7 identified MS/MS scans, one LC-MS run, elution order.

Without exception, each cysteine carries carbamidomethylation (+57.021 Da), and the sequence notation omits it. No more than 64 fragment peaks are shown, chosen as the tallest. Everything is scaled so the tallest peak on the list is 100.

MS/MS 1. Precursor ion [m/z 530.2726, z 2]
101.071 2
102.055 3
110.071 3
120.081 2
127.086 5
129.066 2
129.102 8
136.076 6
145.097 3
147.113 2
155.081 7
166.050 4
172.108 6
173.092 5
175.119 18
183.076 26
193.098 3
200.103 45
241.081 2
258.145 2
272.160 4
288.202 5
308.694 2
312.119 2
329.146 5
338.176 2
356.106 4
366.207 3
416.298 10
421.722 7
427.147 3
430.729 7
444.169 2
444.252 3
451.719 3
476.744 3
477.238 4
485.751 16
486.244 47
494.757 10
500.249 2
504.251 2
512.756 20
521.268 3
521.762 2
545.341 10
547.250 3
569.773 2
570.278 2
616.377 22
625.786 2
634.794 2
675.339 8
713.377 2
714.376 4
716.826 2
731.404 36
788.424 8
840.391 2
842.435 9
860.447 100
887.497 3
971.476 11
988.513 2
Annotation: [(175.119, "y1"), (288.202, "y2"), (416.298, "y3"), (545.341, "y4"), (616.377, "y5"), (308.694, "y5++"), (731.404, "y6"), (366.207, "y6++"), (860.447, "y7"), (430.729, "y7++"), (988.513, "y8"), (494.757, "y8++"), (200.103, "b2"), (329.146, "b3"), (444.169, "b4"), (714.376, "y6-NH3"), (842.435, "y7-H2O"), (421.722, "y7-H2O++"), (971.476, "y8-NH3"), (485.751, "y8-H2O++"), (486.244, "y8-NH3++"), (183.076, "b2-NH3"), (312.119, "b3-NH3"), (427.147, "b4-NH3"), (172.108, "a2"), (521.268, "precursor-H2O++"), (521.762, "precursor-NH3++"), (258.145, "internal EK"), (101.071, "imm(Q)"), (102.055, "imm(E)")]
Likeliest peptide: AQEDAEKLR
Confidence in the match: 99%
Alternatives: none
Error: -4.7 ppm
From protein: Rab GTPase-binding effector protein 1 (RABEP1, Q15276)
Measured neutral mass: 1058.531 Da
Residues the ladder does not order: none

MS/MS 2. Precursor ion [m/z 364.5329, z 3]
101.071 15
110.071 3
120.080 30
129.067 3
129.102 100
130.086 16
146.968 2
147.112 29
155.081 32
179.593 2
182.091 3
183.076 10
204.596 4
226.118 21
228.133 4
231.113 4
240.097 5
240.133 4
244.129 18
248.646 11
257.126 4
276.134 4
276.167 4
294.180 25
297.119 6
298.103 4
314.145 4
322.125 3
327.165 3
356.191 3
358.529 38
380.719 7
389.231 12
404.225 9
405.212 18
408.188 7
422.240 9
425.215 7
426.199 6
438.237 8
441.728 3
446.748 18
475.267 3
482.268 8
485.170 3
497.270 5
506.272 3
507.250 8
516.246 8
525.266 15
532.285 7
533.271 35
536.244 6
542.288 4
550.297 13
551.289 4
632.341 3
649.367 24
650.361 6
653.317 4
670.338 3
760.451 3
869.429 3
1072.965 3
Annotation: [(147.112, "y1"), (294.180, "y2"), (422.240, "y3"), (550.297, "y4"), (649.367, "y5"), (389.231, "y6++"), (446.748, "y7++"), (482.268, "y8++"), (542.288, "b5"), (129.102, "y1-H2O"), (130.086, "y1-NH3"), (276.167, "y2-H2O"), (404.225, "y3-H2O"), (405.212, "y3-NH3"), (532.285, "y4-H2O"), (533.271, "y4-NH3"), (632.341, "y5-NH3"), (380.719, "y6-NH3++"), (438.237, "y7-NH3++"), (182.091, "b2-H2O"), (183.076, "b2-NH3"), (297.119, "b3-H2O"), (298.103, "b3-NH3"), (425.215, "b4-H2O"), (426.199, "b4-NH3"), (525.266, "b5-NH3"), (653.317, "b6-NH3"), (327.165, "b6-NH3++"), (101.071, "a1"), (358.529, "precursor-H2O+++"), (228.133, "internal VQ"), (244.129, "internal DK"), (257.126, "internal QQ"), (276.134, "internal QF"), (356.191, "internal VQQ"), (120.080, "imm(F)")]
Likeliest peptide: QADKVQQFK
Confidence in the match: 99%
Alternatives: none
Error: -0.2 ppm
From protein: Phosphorylase b kinase regulatory subunit beta (PHKB, Q93100)
Measured neutral mass: 1090.577 Da
Residues the ladder does not order: none

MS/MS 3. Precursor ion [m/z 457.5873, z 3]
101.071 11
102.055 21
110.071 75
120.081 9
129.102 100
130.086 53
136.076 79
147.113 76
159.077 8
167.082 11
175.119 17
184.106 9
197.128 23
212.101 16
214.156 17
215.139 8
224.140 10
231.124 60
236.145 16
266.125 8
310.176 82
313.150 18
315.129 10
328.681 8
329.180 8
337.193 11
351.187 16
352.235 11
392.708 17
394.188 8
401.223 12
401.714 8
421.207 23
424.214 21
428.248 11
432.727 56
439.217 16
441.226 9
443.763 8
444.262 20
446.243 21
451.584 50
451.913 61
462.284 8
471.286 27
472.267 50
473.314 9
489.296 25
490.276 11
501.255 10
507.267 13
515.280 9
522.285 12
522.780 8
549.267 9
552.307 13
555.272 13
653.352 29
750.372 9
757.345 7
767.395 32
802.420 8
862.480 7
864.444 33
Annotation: [(147.113, "y1"), (310.176, "y2"), (439.217, "y3"), (552.307, "y4"), (653.352, "y5"), (767.395, "y6"), (864.444, "y7"), (432.727, "y7++"), (501.255, "y8++"), (129.102, "y1-H2O"), (130.086, "y1-NH3"), (421.207, "y3-H2O"), (750.372, "y6-NH3"), (424.214, "y7-NH3++"), (224.140, "b2-H2O"), (352.235, "b3-H2O"), (489.296, "b4-H2O"), (490.276, "b4-NH3"), (351.187, "b6-NH3++"), (802.420, "b7-NH3"), (401.223, "b7-H2O++"), (401.714, "b7-NH3++"), (522.285, "b9-H2O++"), (522.780, "b9-NH3++"), (101.071, "a1"), (214.156, "a2"), (451.584, "precursor-H2O+++"), (451.913, "precursor-NH3+++"), (197.128, "internal TI-H2O"), (212.101, "internal PN"), (215.139, "internal TI"), (313.150, "internal PNT"), (329.180, "internal NTI"), (102.055, "imm(E)"), (110.071, "imm(H)"), (136.076, "imm(Y)")]
Likeliest peptide: QLKHPNTIEYK
Confidence in the match: 99%
Alternatives: none
Error: +3.4 ppm
From protein: Serine/threonine-protein kinase TAO3 (TAOK3, Q9H2K8)
Measured neutral mass: 1369.740 Da
Residues the ladder does not order: Q1-K3

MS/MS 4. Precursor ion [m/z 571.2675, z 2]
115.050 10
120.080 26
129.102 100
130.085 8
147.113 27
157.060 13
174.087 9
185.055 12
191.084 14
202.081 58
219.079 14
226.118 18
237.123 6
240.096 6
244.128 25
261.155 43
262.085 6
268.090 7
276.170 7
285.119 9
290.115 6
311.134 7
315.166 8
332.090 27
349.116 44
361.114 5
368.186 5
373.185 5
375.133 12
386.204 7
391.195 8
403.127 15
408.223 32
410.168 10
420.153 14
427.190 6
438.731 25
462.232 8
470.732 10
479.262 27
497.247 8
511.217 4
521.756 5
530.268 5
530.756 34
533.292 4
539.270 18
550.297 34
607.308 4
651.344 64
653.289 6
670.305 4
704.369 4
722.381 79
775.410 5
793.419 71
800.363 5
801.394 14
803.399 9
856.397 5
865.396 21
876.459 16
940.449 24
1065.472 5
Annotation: [(147.113, "y1"), (261.155, "y2"), (408.223, "y3"), (479.262, "y4"), (550.297, "y5"), (651.344, "y6"), (722.381, "y7"), (793.419, "y8"), (940.449, "y9"), (470.732, "y9++"), (202.081, "b2"), (349.116, "b3"), (420.153, "b4"), (129.102, "y1-H2O"), (130.085, "y1-NH3"), (244.128, "y2-NH3"), (391.195, "y3-NH3"), (462.232, "y4-NH3"), (704.369, "y7-H2O"), (775.410, "y8-H2O"), (876.459, "y9-CH4SO"), (438.731, "y9-CH4SO++"), (185.055, "b2-NH3"), (285.119, "b3-CH4SO"), (332.090, "b3-NH3"), (403.127, "b4-NH3"), (427.190, "b5-CH4SO"), (174.087, "a2"), (539.270, "precursor-CH4SO++"), (191.084, "internal M[+15.9949]A-CO"), (219.079, "internal M[+15.9949]A"), (262.085, "internal NM[+15.9949]"), (290.115, "internal M[+15.9949]AA"), (315.166, "internal AATA"), (120.080, "imm(F)")]
Likeliest peptide: SNM[+15.9949]AATAAFNK
Confidence in the match: 99%
Alternatives: none
Error: -2.5 ppm
From protein: Phosphatidylinositol 4,5-bisphosphate 3-kinase catalytic subunit delta isoform (PIK3CD, O00329)
Measured neutral mass: 1140.520 Da
Residues the ladder does not order: S1-N2

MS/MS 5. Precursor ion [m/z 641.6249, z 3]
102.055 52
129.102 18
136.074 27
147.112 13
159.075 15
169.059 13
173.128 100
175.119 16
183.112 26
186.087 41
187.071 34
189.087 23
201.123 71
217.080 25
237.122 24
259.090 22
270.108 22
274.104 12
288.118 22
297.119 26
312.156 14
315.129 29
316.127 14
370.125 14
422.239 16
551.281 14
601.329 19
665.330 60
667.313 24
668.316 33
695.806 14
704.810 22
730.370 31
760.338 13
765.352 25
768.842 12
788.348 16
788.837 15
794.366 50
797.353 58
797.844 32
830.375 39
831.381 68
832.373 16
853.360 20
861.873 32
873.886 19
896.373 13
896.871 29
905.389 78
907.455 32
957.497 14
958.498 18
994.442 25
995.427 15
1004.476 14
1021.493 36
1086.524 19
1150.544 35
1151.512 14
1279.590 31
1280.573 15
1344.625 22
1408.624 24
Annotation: [(147.112, "y1"), (422.239, "y3"), (551.281, "y4"), (665.330, "y5"), (794.366, "y6"), (907.455, "y7"), (1021.493, "y8"), (1150.544, "y9"), (1279.590, "y10"), (1408.624, "y11"), (704.810, "y11++"), (768.842, "y12++"), (797.353, "y13++"), (861.873, "y14++"), (905.389, "y15++"), (201.123, "b2"), (129.102, "y1-H2O"), (601.329, "y5-CH4SO"), (730.370, "y6-CH4SO"), (957.497, "y8-CH4SO"), (1004.476, "y8-NH3"), (1344.625, "y11-CH4SO"), (695.806, "y11-H2O++"), (760.338, "y12-NH3++"), (765.352, "y13-CH4SO++"), (788.348, "y13-H2O++"), (788.837, "y13-NH3++"), (853.360, "y14-NH3++"), (896.373, "y15-H2O++"), (896.871, "y15-NH3++"), (183.112, "b2-H2O"), (312.156, "b3-H2O"), (173.128, "a2"), (159.075, "internal EG-CO"), (169.059, "internal EG-H2O"), (186.087, "internal GQ"), (187.071, "internal EG"), (189.087, "internal SE-CO"), (217.080, "internal SE"), (259.090, "internal EE"), (274.104, "internal SEG"), (297.119, "internal EGQ-H2O"), (315.129, "internal EGQ"), (102.055, "imm(E)")]
Likeliest peptide: LSEGQEEENLENEM[+15.9949]KK
Confidence in the match: 99%
Alternatives: none
Error: -2.4 ppm
From protein: Rab GTPase-binding effector protein 1 (RABEP1, Q15276)
Measured neutral mass: 1921.853 Da
Residues the ladder does not order: M14-K15

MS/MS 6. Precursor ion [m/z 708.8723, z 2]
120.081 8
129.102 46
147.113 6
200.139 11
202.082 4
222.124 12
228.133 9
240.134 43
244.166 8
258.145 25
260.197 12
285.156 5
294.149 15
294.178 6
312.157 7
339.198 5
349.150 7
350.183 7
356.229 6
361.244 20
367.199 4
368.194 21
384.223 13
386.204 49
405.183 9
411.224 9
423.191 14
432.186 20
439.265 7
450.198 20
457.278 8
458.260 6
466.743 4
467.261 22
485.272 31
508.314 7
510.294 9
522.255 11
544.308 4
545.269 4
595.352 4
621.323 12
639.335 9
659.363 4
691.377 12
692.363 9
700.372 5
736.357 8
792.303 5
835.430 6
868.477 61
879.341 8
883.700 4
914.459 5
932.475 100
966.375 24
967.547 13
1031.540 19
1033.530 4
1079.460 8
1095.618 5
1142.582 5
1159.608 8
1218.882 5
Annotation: [(147.113, "y1"), (294.149, "y2"), (423.191, "y3"), (522.255, "y4"), (621.323, "y5"), (736.357, "y6"), (835.430, "y7"), (932.475, "y8"), (466.743, "y8++"), (1031.540, "y9"), (1159.608, "y10"), (258.145, "b2"), (386.204, "b3"), (485.272, "b4"), (129.102, "y1-H2O"), (405.183, "y3-H2O"), (458.260, "y4-CH4SO"), (868.477, "y8-CH4SO"), (914.459, "y8-H2O"), (967.547, "y9-CH4SO"), (1142.582, "y10-NH3"), (240.134, "b2-H2O"), (368.194, "b3-H2O"), (467.261, "b4-H2O"), (457.278, "a4"), (200.139, "internal QV-CO"), (228.133, "internal QV"), (312.157, "internal PVD"), (356.229, "internal KQV"), (411.224, "internal VPVD"), (510.294, "internal PVDVV"), (639.335, "internal PVDVVE")]
Likeliest peptide: EKQVPVDVVEM[+15.9949]K
Confidence in the match: 99%
Alternatives: none
Error: -2.1 ppm
From protein: Eukaryotic translation initiation factor 3 subunit B (EIF3B, P55884)
Measured neutral mass: 1415.730 Da
Residues the ladder does not order: E1-K2

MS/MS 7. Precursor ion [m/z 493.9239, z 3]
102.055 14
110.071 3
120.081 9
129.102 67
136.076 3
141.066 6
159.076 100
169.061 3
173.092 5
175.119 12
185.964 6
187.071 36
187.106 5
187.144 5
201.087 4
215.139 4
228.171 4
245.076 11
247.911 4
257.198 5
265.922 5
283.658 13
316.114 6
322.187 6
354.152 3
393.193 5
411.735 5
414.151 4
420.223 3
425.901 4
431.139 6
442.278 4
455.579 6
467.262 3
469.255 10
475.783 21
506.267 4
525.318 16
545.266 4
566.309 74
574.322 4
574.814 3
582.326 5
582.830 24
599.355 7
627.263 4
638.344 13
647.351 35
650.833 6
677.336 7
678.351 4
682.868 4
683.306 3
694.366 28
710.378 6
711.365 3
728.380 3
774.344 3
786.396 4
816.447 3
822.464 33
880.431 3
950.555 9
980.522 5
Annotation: [(175.119, "y1"), (322.187, "y2"), (469.255, "y3"), (566.309, "y4"), (283.658, "y4++"), (694.366, "y5"), (822.464, "y6"), (411.735, "y6++"), (950.555, "y7"), (475.783, "y7++"), (525.318, "y8++"), (582.830, "y9++"), (647.351, "y10++"), (682.868, "y11++"), (455.579, "y11+++"), (187.071, "b2"), (316.114, "b3"), (431.139, "b4"), (786.396, "b7"), (677.336, "y5-NH3"), (574.322, "y9-NH3++"), (638.344, "y10-H2O++"), (169.061, "b2-H2O"), (159.076, "a2"), (173.092, "internal AE-CO"), (201.087, "internal AE"), (228.171, "internal VK"), (245.076, "internal ED"), (257.198, "internal KK"), (102.055, "imm(E)"), (120.081, "imm(F)")]
Likeliest peptide: DAEDVKKQPFFR
Confidence in the match: 99%
Alternatives: none
Error: -1.3 ppm
From protein: Serine/threonine-protein kinase N1 (PKN1, Q16512)
Measured neutral mass: 1478.750 Da
Residues the ladder does not order: none

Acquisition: The analysed material came from Homo sapiens. The proteins had been digested by trypsin. The data were collected using HCD fragmentation.